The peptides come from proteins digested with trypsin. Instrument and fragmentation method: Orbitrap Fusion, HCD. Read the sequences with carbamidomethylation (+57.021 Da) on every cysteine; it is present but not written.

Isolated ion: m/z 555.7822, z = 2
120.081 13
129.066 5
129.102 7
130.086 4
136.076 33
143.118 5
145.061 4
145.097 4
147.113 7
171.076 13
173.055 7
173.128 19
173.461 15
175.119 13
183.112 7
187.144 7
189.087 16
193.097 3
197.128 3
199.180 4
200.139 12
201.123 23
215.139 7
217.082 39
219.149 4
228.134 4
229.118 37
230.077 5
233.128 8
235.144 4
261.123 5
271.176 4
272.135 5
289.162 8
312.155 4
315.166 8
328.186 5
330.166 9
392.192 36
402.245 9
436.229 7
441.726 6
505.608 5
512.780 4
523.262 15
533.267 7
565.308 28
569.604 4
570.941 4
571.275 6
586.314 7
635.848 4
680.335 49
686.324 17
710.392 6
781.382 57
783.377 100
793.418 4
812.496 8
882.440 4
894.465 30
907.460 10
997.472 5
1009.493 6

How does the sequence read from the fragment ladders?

For precursor m/z 555.7822 and charge 2+: neutral mass 1109.550 Da.

y series, C-terminal residue first, counted from water plus a proton (19.018):
y1 175.119: +156.101 = R
y2 289.162: +114.043 = N
y3 436.229: +147.067 = F
y4 523.262: +87.033 = S
y5 686.324: +163.062 = Y
y6 783.377: +97.053 = P
y7 882.440: +99.063 = V
y8 997.472: +115.032 = possibly D
Remaining mass between the last y ion and MH+: 113.09 = L/I

Here is the b series, read from the N-terminus and starting from a proton (1.007):
b2 229.118: +228.111 = possibly D + L/I, or E + V, or M + P
b3 328.186: +99.068 = V

What the steps support is L<115.032>VPYSFNR; they leave the rest open. L = Leu or Ile.

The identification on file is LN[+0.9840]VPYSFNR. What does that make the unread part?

N[+0.9840] weighs 115.027, for the gap of 115.032.
Its calculated mass is 1109.551 Da, and the precursor gives 1109.550.

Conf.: 99%
Annotation: [(120.081, "F immonium"), (136.076, "Y immonium"), (175.119, "y(1)+"), (197.128, "int VP"), (201.123, "a(2)+"), (229.118, "b(2)+"), (233.128, "int PY-CO"), (261.123, "int PY"), (272.135, "y(2)-NH3+"), (289.162, "y(2)+"), (312.155, "int N[+0.9840]VP"), (328.186, "b(3)+"), (392.192, "y(6)++"), (436.229, "y(3)+"), (441.726, "y(7)++"), (523.262, "y(4)+"), (571.275, "b(5)-NH3+"), (686.324, "y(5)+"), (783.377, "y(6)+"), (882.440, "y(7)+"), (997.472, "y(8)+")]